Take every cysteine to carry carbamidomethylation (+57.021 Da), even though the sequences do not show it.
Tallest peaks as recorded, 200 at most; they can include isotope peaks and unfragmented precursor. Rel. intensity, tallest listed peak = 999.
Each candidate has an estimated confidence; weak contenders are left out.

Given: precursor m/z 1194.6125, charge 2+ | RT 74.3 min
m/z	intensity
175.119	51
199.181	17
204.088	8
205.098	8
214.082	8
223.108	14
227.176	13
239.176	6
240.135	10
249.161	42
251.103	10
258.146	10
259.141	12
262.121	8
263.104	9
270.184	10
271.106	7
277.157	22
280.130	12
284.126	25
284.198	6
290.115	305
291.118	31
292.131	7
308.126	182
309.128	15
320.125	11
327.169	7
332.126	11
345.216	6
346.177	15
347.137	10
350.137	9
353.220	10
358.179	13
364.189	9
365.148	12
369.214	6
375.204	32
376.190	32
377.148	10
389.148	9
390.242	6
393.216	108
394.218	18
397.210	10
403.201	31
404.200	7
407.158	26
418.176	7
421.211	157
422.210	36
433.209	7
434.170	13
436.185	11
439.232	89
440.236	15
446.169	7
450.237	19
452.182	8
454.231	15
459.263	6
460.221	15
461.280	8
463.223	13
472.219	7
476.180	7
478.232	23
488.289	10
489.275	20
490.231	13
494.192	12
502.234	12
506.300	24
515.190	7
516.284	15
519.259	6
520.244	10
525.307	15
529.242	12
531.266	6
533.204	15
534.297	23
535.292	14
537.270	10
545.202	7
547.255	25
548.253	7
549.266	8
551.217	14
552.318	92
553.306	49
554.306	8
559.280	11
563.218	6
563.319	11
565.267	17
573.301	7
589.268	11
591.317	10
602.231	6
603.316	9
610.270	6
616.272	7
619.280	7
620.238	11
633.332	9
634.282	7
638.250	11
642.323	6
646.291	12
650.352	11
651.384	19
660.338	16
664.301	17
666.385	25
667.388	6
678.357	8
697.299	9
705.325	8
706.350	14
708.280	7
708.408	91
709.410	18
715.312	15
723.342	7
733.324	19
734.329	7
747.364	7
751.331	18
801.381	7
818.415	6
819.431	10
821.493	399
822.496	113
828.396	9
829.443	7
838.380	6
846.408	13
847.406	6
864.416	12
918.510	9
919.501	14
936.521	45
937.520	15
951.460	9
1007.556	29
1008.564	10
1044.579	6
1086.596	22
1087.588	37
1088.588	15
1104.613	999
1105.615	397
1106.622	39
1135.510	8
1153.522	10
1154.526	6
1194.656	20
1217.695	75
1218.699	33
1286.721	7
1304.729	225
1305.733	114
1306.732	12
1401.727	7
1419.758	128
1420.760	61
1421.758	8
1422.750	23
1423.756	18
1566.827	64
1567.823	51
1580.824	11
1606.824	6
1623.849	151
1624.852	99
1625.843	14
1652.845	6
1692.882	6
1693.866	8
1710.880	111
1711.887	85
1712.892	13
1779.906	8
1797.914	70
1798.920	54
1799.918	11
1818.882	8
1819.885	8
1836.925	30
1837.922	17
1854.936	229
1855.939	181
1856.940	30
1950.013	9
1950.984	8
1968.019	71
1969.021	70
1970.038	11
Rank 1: GSYIIGSSGFDSIPADLGVIYTR
Confidence: 99%
Modifications: none
Formula: C108H166N26O35
Calculated mass: 2387.2009 Da
Precursor error: +4.0 ppm
Explained intensity: 85%
Protein: Saccharopine dehydrogenase-like oxidoreductase (SCCPDH, A0A6J2ELR0)
Position in protein: 145-167
Observed mass: 2387.210 Da
Order not fixed by the main ion series: G1-Y3, Y21-T22
Identified fragments: 175.119 -> y1 | 199.181 -> II-28 internal | 205.098 -> GF internal | 223.108 -> SY-28 internal | 227.176 -> II internal | 240.135 -> IGS-18 internal | 249.161 -> YI-28 internal | 251.103 -> SY internal | 258.146 -> IGS internal | 259.141 -> y2-17 | 263.104 -> FD internal | 270.184 -> LGV internal | 277.157 -> YI internal | 280.130 -> a3 | 284.126 -> PAD internal | 284.198 -> IIG internal | 290.115 -> b3-18 | 291.118 -> b3-18+i | 292.131 -> SGF internal | 308.126 -> b3 | 309.128 -> b3+i | 320.125 -> GFD internal | 332.126 -> FDS-18 internal | 346.177 -> SYI-18 internal | 350.137 -> FDS internal | 364.189 -> SYI internal | 369.214 -> SIPA internal | 390.242 -> YII internal | 393.216 -> a4 | 394.218 -> a4+i | 397.210 -> IPAD internal | 403.201 -> b4-18 | 404.200 -> b4-18+i | 407.158 -> SGFD internal | 421.211 -> b4 | 422.210 -> b4+i | 439.232 -> y3 | 440.236 -> y3+i | 454.231 -> PADLG internal | 463.223 -> FDSI internal | 506.300 -> a5 | 516.284 -> b5-18 | 534.297 -> b5 | 535.292 -> y4-17 | 552.318 -> y4 | 563.319 -> a6 | 573.301 -> b6-18 | 591.317 -> b6 | 650.352 -> a7 | 651.384 -> y5 | 660.338 -> b7-18 | 678.357 -> b7 | 708.408 -> y6 | 709.410 -> y6+i | 821.493 -> y7 | 822.496 -> y7+i | 918.510 -> y8-18 | 919.501 -> y8-17 | 936.521 -> y8 | 937.520 -> y8+i | 951.460 -> b10-18 | 1007.556 -> y9 | 1008.564 -> y9+i | 1086.596 -> y10-18 | 1087.588 -> y10-17 | 1088.588 -> y10-17+i | 1104.613 -> y10 | 1105.615 -> y10+i | 1106.622 -> y10+2i | 1153.522 -> b12-18 | 1154.526 -> b12-18+i | 1217.695 -> y11 | 1218.699 -> y11+i | 1286.721 -> y12-18 | 1304.729 -> y12 | 1305.733 -> y12+i | 1306.732 -> y12+2i | 1419.758 -> y13 | 1420.760 -> y13+i | 1421.758 -> y13+2i | 1566.827 -> y14 | 1567.823 -> y14+i | 1606.824 -> y15-17 | 1623.849 -> y15 | 1624.852 -> y15+i | 1625.843 -> y15+2i | 1692.882 -> y16-18 | 1693.866 -> y16-17 | 1710.880 -> y16 | 1711.887 -> y16+i | 1712.892 -> y16+2i | 1779.906 -> y17-18 | 1797.914 -> y17 | 1798.920 -> y17+i | 1799.918 -> y17+2i | 1836.925 -> b19 | 1837.922 -> b19+i | 1854.936 -> y18 | 1855.939 -> y18+i | 1856.940 -> y18+2i | 1950.013 -> b20 | 1950.984 -> y19-17 | 1968.019 -> y19 | 1969.021 -> y19+i | 1970.038 -> y19+2i

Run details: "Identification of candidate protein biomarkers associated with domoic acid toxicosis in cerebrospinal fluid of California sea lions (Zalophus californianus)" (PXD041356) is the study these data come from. Taxon: Zalophus californianus. Recorded for this sample: material: cerebrospinal fluid; setting: stranded animals in rehabilitation, collected post-mortem. Digest: trypsin. MS/MS acquired on Orbitrap Fusion Lumos.